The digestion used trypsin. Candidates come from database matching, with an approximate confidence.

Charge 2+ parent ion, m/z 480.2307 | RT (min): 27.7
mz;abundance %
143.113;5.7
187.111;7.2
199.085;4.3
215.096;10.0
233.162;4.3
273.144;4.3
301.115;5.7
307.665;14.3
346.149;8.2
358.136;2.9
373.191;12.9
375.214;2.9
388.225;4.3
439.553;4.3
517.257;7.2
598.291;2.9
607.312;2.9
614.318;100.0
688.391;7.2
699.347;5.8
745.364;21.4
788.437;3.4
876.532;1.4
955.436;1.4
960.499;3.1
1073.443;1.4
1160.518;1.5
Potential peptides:
1. DVMPEVNR (probable, 90%)
Mods: none | Chemical formula: C39H66N12O14S | Calculated mass: 958.4542 Da | Backbone bonds with an ion: 3 of 7 | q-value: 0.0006 | Observed mass: 958.447 Da
Labelled peaks: 614.318 [y(5)]; 745.364 [y(6)]; 307.665 [y(5)^2]; 373.191 [y(6)^2]; 346.149 [b(3)]; 187.111 [a(2)]; 388.225 [y(3)]